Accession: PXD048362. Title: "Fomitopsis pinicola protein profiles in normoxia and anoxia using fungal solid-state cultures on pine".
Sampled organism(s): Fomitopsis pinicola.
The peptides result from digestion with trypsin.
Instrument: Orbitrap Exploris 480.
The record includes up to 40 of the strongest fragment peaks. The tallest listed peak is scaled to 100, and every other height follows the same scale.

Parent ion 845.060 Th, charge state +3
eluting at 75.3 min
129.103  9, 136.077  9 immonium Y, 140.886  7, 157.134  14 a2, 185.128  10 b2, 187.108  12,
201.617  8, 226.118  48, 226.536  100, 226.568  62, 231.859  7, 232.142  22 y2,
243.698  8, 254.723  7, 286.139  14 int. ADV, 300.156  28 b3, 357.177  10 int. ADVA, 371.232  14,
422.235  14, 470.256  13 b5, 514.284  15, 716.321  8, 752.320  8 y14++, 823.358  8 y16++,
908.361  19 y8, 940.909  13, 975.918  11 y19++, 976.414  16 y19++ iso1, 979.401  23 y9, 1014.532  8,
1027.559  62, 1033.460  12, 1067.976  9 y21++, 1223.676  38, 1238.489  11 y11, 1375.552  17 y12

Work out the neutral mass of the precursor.
Taking the proton mass 1.00728 off the m/z and then multiplying by 3 gives 2532.158 Da.

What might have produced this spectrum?
IADVALAYAAAGAHC[+57.0215]VAPSDMMDGR (very strong, 99%)

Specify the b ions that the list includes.
b2, b3 and b5.

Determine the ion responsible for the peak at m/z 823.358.
It is y16++ at m/z 823.358: the last 16 residues (AAGAHCVAPSDMMDGR), charge 2+.

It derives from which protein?
Delta-aminolevulinic acid dehydratase (FOMPIDRAFT_1153232, S8F668, Fomitopsis schrenkii), residues 123 to 147.